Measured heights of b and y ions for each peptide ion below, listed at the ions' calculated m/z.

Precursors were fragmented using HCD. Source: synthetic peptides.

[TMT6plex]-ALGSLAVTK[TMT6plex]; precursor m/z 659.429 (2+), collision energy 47
301.207=100.00 = b1,
376.276=32.01 = y1,
414.291=27.00 = b2,
471.313=24.00 = b3,
477.323=30.00 = y2,
558.345=41.99 = b4,
576.392=11.00 = y3,
647.429=9.00 = y4,
671.429=26.00 = b5,
742.466=24.00 = b6,
760.513=3.00 = y5,
841.534=4.00 = b7,
847.545=1.00 = y6,
904.567=4.00 = y7,
1017.651=2.00 = y8

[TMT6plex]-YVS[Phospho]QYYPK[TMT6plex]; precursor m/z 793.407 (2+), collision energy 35
376.276=15.00 = y1,
393.234=39.99 = b1,
473.328=100.00 = y2,
492.302=18.01 = b2,
636.392=22.00 = y3,
799.455=8.00 = y4,
927.514=4.00 = y5,
950.422=1.00 = b5

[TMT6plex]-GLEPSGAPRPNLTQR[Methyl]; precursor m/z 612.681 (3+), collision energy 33
189.135=37.99 = y1,
287.192=5.00 = b1,
371.714=7.00 = y6++,
400.276=11.00 = b2,
418.241=2.00 = y3,
498.291=12.00 = y8++,
529.318=56.01 = b3,
533.809=13.00 = y9++,
547.811=26.00 = b9++,
562.320=6.00 = y10++,
645.368=3.00 = y5,
653.359=8.00 = b11++,
654.363=100.00 = y12++,
709.901=14.00 = b12++,
713.403=4.00 = b5,
718.884=10.00 = y13++,
742.421=36.01 = y6,
760.425=17.00 = b13++,
770.425=18.01 = b6,
775.426=5.00 = y14++,
824.454=42.99 = b14++,
841.462=64.01 = b7

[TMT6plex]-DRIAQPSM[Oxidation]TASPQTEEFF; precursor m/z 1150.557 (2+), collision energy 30
166.086=4.00 = y1,
313.155=7.00 = y2,
345.197=16.00 = b1,
501.298=5.00 = b2,
614.382=3.00 = b3,
672.288=8.00 = y5,
685.419=12.00 = b4,
702.361=13.00 = b11++,
813.478=54.00 = b5,
814.917=17.00 = b13++,
865.441=14.00 = b14++,
897.399=45.00 = y7,
929.962=40.99 = b15++,
984.431=13.00 = y8,
994.483=100.00 = b16++,
997.563=4.00 = b7,
1068.017=49.00 = b17++,
1144.598=4.00 = b8,
1245.646=5.00 = b9,
1316.683=13.00 = b10,
1403.715=29.00 = b11,
1487.636=12.00 = y13

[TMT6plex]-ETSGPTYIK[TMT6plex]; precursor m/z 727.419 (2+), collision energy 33
359.213=77.00 = b1,
376.276=100.00 = y1,
460.260=39.99 = b2,
489.360=37.99 = y2,
547.292=36.01 = b3,
604.314=40.99 = b4,
652.423=23.00 = y3,
701.367=3.00 = b5,
753.471=5.00 = y4,
802.414=18.99 = b6,
850.524=33.01 = y5,
907.545=35.01 = y6,
965.478=33.01 = b7,
994.577=25.00 = y7,
1078.562=32.01 = b8,
1095.625=40.99 = y8

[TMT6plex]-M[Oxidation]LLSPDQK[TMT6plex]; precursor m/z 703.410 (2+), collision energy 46
376.276=41.99 = y1,
377.206=31.01 = b1,
490.290=12.00 = b2,
504.334=100.00 = y2,
603.374=4.00 = b3,
619.361=10.00 = y3,
716.414=68.99 = y4,
803.446=28.00 = y5,
916.530=8.00 = y6,
1029.614=6.00 = y7